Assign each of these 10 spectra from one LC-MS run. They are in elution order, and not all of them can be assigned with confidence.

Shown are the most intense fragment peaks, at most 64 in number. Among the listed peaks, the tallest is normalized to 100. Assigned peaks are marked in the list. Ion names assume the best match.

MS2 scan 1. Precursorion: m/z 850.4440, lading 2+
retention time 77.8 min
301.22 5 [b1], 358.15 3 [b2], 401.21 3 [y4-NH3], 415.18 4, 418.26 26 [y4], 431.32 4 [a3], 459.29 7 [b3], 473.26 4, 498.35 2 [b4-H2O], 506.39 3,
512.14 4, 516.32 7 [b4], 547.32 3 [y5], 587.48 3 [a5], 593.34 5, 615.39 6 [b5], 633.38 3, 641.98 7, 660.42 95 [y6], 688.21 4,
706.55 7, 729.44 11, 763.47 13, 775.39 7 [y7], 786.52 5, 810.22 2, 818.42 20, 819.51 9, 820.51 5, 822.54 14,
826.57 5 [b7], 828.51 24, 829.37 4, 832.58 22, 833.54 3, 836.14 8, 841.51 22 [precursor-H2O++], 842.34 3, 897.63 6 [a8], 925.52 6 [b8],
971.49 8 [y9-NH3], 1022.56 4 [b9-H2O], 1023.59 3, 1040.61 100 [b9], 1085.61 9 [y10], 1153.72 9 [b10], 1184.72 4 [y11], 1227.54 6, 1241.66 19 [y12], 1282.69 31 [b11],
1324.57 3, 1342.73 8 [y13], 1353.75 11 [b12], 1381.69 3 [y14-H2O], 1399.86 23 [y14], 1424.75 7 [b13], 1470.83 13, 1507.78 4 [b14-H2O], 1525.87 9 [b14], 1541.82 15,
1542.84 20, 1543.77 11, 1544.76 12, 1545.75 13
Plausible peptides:
  [+229.1629]-AGTGVD[-18.0106]NVDLEAATR, 0.90
Molecular formula: C68[13C]4H119N20[15N]O26 | Theoretical neutral mass: 1698.8740 Da | Precursor mass error: -0.3 ppm | Protein match: D-3-phosphoglycerate dehydrogenase (PHGDH, O43175) | Position in protein: 76-90 | Order taken from the database: D6-N7

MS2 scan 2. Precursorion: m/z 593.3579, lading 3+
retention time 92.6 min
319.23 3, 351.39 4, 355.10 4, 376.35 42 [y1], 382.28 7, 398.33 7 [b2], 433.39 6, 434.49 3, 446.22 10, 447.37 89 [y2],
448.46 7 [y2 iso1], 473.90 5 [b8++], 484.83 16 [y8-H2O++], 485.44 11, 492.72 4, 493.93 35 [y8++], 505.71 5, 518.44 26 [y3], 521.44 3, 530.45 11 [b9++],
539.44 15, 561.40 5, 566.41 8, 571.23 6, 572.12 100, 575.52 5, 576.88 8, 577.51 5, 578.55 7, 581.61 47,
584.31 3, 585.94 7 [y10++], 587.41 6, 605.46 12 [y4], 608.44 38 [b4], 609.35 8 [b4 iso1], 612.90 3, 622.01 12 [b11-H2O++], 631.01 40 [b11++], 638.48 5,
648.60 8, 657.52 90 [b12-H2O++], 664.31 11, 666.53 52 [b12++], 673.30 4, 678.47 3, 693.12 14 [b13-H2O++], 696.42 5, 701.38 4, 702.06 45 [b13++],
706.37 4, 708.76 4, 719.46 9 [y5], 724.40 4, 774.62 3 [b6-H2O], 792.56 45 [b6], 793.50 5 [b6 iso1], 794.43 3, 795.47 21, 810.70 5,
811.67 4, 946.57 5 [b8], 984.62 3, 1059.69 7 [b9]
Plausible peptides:
  [+229.1629]-PAPLPSPGLNSAAK[+229.1629], 0.99
Molecular formula: C75[13C]8H138N18[15N]2O22 | Theoretical neutral mass: 1777.0504 Da | Precursor mass error: +0.8 ppm | Protein match: B-cell lymphoma/leukemia 11B (BCL11B, Q9C0K0) | Position in protein: 673-686 | Order taken from the database: P1-A2, P3-L4, P5-S6, P7-G8

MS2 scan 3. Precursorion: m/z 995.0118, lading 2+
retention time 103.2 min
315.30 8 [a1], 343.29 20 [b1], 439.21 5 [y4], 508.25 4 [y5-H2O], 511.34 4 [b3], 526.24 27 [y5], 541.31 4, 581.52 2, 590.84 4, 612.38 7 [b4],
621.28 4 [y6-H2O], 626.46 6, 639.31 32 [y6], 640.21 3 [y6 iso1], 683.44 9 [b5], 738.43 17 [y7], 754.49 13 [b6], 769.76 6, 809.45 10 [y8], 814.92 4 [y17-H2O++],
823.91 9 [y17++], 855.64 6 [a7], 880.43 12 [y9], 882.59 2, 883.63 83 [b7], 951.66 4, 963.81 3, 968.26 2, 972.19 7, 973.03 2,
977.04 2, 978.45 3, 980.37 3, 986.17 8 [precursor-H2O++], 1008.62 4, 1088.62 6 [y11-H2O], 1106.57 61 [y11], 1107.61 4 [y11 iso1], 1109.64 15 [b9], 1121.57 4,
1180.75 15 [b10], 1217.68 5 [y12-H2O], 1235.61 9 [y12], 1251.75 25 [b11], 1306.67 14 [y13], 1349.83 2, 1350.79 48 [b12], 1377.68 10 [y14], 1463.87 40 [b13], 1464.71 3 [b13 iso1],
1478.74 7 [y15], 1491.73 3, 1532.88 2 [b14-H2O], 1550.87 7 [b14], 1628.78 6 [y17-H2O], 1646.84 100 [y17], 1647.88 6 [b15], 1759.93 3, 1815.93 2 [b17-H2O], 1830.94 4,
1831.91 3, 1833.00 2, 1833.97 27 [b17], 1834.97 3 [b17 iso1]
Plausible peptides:
  [+229.1629]-LPATAAEPEAAVISN[-17.0265]GEH, 0.75
  something unlisted, 0.25

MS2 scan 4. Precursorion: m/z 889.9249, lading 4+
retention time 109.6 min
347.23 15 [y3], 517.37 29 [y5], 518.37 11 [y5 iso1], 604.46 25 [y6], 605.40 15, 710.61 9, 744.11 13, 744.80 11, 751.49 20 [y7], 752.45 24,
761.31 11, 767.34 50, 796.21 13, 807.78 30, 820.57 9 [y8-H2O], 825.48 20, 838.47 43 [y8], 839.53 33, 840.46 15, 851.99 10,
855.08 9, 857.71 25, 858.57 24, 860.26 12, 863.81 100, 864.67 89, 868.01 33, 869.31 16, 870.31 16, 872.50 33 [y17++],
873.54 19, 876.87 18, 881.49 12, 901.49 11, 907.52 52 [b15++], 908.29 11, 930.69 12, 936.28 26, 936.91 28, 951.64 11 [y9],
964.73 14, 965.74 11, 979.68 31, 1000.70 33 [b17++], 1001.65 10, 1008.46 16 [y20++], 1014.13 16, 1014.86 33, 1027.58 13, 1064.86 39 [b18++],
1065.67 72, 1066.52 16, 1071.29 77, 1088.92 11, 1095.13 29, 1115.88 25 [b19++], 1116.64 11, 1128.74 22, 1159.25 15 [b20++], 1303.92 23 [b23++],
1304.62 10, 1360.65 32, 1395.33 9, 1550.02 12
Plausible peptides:
  [+229.1629]-SLTDPSQ[+0.9840]ESHTEAISDAETSSSDISFSGIATR, 0.75
  something unlisted, 0.25

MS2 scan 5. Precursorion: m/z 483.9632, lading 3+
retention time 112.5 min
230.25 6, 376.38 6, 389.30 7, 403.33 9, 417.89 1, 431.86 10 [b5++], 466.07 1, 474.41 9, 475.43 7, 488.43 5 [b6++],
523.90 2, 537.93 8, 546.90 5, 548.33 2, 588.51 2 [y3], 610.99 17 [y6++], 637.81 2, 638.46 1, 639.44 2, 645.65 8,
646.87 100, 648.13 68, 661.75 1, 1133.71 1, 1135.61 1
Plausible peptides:
  EVM[+15.9949]EK[+229.1629]LVK[+229.1629], 0.80
  something unlisted, 0.20

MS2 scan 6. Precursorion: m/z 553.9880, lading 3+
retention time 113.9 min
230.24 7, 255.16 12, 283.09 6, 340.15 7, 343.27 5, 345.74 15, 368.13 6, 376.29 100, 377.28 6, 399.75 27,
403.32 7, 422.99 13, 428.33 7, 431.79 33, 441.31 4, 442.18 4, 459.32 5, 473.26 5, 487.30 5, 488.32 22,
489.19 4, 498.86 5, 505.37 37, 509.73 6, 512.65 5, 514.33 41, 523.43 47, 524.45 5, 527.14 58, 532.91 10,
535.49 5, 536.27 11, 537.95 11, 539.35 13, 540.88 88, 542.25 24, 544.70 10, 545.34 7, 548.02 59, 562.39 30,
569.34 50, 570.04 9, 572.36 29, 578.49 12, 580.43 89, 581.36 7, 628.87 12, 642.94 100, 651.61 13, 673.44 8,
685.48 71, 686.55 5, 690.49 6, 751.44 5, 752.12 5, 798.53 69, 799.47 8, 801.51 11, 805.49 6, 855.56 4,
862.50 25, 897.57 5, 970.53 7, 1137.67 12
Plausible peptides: unassigned

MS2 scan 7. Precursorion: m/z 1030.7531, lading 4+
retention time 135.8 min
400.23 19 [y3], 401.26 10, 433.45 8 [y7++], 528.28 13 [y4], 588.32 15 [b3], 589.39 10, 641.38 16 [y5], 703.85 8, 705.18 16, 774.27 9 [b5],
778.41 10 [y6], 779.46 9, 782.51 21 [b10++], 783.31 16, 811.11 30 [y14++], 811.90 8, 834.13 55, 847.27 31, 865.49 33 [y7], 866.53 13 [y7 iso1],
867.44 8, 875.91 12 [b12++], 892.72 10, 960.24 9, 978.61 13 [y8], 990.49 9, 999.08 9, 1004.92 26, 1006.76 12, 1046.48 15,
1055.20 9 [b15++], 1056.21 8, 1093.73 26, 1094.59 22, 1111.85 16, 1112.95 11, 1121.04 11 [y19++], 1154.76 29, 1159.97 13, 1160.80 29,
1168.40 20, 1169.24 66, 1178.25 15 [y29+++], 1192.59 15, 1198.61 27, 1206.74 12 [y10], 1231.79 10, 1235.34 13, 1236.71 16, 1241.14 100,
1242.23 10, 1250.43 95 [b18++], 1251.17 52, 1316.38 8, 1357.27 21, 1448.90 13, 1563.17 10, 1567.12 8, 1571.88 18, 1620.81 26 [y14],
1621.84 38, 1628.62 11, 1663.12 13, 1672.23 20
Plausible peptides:
  [+229.1629]-DQDSVGEMK[+229.1629]DEGEETLNYPDTTIDLSHLQPQR selected as M+1, 0.70
  something unlisted, 0.30

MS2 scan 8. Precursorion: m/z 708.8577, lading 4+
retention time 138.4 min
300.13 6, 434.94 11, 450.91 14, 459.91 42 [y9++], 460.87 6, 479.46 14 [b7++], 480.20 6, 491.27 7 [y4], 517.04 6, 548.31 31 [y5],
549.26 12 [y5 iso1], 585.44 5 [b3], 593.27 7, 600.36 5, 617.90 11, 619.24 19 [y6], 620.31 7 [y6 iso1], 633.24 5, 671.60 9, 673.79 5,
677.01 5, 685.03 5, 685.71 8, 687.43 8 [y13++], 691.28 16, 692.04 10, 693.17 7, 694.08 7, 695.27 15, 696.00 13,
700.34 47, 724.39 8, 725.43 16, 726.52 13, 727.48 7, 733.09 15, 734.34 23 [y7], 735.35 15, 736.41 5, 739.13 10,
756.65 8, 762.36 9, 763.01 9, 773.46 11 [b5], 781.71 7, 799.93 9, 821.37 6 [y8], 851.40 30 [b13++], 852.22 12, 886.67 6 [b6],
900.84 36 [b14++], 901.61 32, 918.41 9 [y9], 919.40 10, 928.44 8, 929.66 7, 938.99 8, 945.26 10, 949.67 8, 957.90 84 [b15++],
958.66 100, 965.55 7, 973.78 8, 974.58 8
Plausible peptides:
  [+229.1629]-IEISTIASNYHLEVNPSDAGNSDR selected as M+1, 0.98
Molecular formula: C117[13C]4H192N33[15N]O44 | Theoretical neutral mass: 2830.3936 Da | Protein match: Replication factor C subunit 3 (RFC3, P40938) | Position in protein: 82-105 | Order taken from the database: I1-I3, S4-T5, S8-H11, L12-E13, N21-R24

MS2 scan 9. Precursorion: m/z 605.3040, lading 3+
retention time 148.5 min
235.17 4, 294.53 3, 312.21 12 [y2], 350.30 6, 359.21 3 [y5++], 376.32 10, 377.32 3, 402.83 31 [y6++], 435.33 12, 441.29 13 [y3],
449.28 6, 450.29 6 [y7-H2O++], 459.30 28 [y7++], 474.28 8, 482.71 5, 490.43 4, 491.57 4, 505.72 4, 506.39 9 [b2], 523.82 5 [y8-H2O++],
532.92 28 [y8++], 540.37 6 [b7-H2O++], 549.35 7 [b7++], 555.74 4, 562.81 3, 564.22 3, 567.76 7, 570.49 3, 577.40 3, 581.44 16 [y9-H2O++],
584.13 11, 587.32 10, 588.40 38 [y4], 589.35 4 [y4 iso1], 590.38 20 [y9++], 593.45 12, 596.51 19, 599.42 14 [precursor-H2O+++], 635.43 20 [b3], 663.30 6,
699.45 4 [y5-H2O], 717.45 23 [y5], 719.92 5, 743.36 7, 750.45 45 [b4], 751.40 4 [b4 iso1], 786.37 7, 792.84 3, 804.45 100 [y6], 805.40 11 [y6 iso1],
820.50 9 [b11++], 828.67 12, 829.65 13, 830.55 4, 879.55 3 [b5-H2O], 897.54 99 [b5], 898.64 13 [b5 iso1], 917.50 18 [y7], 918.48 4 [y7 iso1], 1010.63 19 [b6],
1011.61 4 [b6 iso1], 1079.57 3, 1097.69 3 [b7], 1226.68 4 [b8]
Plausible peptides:
  [+229.1629]-LYEN[+0.9840]FISEFEHR, 0.99
Molecular formula: C81[13C]4H121N18[15N]O25 | Theoretical neutral mass: 1812.8886 Da | Precursor mass error: +0.9 ppm | Protein match: 26S proteasome non-ATPase regulatory subunit 13 (PSMD13, Q9UNM6) | Position in protein: 59-70 | Order taken from the database: L1-Y2

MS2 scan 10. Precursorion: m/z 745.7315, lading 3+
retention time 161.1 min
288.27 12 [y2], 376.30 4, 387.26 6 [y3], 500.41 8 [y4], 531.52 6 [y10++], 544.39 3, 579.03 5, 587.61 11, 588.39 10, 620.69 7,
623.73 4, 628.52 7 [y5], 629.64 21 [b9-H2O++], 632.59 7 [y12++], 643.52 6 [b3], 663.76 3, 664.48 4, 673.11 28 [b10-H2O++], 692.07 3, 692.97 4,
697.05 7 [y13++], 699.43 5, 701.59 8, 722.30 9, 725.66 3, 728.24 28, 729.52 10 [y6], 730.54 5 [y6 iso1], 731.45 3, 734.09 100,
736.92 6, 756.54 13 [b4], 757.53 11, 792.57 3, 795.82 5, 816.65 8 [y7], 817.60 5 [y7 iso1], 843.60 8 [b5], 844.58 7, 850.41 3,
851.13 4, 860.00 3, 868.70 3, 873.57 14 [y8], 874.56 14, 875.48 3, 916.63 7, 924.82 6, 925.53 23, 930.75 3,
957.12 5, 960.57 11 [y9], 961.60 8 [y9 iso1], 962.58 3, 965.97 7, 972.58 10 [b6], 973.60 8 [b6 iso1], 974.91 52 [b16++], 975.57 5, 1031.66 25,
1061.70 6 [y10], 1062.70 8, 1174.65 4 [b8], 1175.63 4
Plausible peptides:
  [+229.1629]-IWNLSEN[+0.9840]STSGSTQLVLR, 0.80
  [+229.1629]-IWN[+0.9840]LSENSTSGSTQLVLR, 0.10
Same sequence; the site is what is uncertain.
Protein match: F-box-like/WD repeat-containing protein TBL1XR1 (TBL1XR1, Q9BZK7) | Position in protein: 195-212

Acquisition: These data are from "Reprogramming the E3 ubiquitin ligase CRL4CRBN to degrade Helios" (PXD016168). The material is from Homo sapiens. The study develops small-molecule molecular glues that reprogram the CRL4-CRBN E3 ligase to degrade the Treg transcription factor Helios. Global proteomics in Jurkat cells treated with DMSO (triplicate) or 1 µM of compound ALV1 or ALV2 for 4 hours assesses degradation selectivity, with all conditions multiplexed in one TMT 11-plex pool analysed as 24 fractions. The sample: run type: fraction series; strain: Jurkat; material: cells; health: T-cell acute lymphoblastic leukemia cell line; time: 4 hours; tmt channels: vehicle (DMSO) x3, ALV1 1 µM, ALV2 1 µM; fraction: 10. Enzyme used for proteolysis: trypsin. Precursors were fragmented using CID; instrument: Orbitrap Fusion Lumos. MS2 resolution: low (0.5 m/z tolerance).